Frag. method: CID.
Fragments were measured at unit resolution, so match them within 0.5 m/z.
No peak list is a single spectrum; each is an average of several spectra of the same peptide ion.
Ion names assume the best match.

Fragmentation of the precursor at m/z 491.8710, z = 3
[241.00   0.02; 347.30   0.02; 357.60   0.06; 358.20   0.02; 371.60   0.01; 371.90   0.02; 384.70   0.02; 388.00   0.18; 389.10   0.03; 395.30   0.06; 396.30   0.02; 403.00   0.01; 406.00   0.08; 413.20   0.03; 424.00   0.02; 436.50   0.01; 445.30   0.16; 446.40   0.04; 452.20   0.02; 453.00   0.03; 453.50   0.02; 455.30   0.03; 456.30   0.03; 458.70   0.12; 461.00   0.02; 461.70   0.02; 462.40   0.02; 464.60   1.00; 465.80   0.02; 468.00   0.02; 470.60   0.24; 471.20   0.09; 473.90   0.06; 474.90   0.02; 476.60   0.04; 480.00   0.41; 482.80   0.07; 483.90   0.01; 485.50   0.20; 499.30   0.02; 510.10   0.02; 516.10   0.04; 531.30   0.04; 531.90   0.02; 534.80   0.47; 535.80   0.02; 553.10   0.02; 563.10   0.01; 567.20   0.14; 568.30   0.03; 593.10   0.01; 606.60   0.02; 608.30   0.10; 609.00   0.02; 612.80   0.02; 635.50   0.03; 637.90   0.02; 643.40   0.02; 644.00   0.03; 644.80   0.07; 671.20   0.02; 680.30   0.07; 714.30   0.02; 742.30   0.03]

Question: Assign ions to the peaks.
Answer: 534.80 = y(9)²⁺; 470.60 = y(8)²⁺; 388.00 = b(3)-H2O; 445.30 = b(7)-H2O²⁺; 567.20 = y(5); 608.30 = y(10)²⁺; 482.80 = b(8)²⁺; 357.60 = y(6)²⁺; 395.30 = y(3); 389.10 = b(3)-H2O M+1; 568.30 = y(5) M+1; 510.10 = y(4); 714.30 = y(6); 396.30 = y(3) M+1

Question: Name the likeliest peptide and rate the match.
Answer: EEM[+15.9949]KPEM[+15.9949]GDYGR [very strong]

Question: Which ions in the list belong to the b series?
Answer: b8.

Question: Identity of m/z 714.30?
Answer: Peak at m/z 714.30, assigned y(6): the last 6 residues (MGDYGR), charge 1+.

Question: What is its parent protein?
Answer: Uncharacterized oxidoreductase YhhX (yhhX, P46853), residues 289 to 300.

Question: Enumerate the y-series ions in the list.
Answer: y3, y4, y5, y6, y8, y9 and y10.